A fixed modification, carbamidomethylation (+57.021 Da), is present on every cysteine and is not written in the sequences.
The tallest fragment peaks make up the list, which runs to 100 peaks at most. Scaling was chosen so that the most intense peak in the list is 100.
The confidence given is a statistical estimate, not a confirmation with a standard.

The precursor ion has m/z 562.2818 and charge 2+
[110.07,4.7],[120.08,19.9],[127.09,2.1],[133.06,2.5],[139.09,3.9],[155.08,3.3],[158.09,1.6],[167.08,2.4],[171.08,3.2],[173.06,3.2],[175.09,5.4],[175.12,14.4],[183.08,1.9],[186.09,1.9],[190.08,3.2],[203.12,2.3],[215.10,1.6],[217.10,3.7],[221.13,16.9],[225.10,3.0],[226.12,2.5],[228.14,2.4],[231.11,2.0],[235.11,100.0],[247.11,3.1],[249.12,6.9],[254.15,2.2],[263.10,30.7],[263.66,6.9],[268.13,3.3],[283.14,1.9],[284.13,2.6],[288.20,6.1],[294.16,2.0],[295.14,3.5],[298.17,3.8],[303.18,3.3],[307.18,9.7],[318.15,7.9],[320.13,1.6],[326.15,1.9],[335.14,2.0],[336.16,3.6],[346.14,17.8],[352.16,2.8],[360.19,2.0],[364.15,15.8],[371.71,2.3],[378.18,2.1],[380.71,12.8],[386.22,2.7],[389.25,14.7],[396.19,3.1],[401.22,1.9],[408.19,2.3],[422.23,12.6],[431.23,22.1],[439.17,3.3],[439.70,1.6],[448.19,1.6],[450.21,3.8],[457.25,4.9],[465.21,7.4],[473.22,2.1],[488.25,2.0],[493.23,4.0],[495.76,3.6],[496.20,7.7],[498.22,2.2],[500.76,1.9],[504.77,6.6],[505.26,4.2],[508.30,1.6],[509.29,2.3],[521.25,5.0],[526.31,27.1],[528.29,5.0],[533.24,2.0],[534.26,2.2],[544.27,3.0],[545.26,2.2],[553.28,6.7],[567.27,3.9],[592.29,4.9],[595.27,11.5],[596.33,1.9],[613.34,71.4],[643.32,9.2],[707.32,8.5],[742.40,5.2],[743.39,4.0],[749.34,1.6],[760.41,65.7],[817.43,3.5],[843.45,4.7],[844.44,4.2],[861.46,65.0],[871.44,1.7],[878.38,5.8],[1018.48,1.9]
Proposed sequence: N[+0.9840]FTFSHTLR [99%]
Modifications: deamidation on N1; Elemental formula: C51H74N14O15; Theoretical neutral mass: 1122.5458 Da; Precursor mass error: +2.9 ppm; Explained intensity: 74%; Backbone bonds with an ion: 8 of 8; Protein: Laminin subunit alpha-3 (LAMA3, Q16787); Residues: 242-250; Taxon: Homo sapiens; Order not fixed by the main ion series: none
Fragment ions: 175.12 y1; 288.20 y2; 389.25 y3; 526.31 y4; 263.66 y4++; 613.34 y5; 307.18 y5++; 760.41 y6; 380.71 y6++; 861.46 y7; 431.23 y7++; 504.77 y8++; 263.10 b2; 364.15 b3; 158.09 y1-NH3; 508.30 y4-H2O; 509.29 y4-NH3; 298.17 y5-H2O++; 742.40 y6-H2O; 743.39 y6-NH3; 371.71 y6-H2O++; 843.45 y7-H2O; 844.44 y7-NH3; 422.23 y7-H2O++; 495.76 y8-H2O++; 346.14 b3-H2O; 235.11 a2; 336.16 a3; 553.28 precursor-H2O++; 221.13 int(FT-CO); 225.10 int(SH); 231.11 int(FT-H2O); 249.12 int(FT); 326.15 int(SHT); 378.18 int(FTF-H2O); 396.19 int(FTF); 473.22 int(TFSH); 110.07 immonium H; 120.08 immonium F

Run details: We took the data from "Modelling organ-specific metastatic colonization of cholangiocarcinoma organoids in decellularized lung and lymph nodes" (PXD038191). The biological source of the sample is Homo sapiens. The sample: material: decellularized lung tissue. Digest: trypsin. Fragmentation was carried out by HCD, with Orbitrap Fusion Lumos as the instrument.